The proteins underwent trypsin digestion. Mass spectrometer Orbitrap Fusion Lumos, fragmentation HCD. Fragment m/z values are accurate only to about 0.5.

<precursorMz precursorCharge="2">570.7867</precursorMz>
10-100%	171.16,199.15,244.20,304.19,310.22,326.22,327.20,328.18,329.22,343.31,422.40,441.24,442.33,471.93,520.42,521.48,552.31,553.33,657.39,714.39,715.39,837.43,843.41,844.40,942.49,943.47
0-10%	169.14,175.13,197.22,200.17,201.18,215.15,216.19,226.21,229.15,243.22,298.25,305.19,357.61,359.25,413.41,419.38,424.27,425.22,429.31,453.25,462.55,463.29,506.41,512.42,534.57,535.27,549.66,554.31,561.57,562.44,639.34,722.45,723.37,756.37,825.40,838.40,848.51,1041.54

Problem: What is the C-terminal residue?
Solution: Arginine [R].

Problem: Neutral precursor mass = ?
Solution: Neutral mass: 1139.559 Da; formula: (m/z − 1.00728) × 2.

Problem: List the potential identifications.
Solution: VVVEGHTDER [firm, 99%]

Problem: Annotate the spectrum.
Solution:
171.16	a2
175.13	y1
199.15	b2
298.25	b3
304.19	y2
357.61	y6^2
413.41	y7-H2O^2
422.40	y7^2
471.93	y8^2
520.42	y4
521.48	y9^2
639.34	y5-H2O
657.39	y5
714.39	y6
715.39	y6 13C
722.45	b7
825.40	y7-H2O
837.43	b8
838.40	b8 13C
843.41	y7
844.40	y7 13C
942.49	y8
943.47	y8 13C
1041.54	y9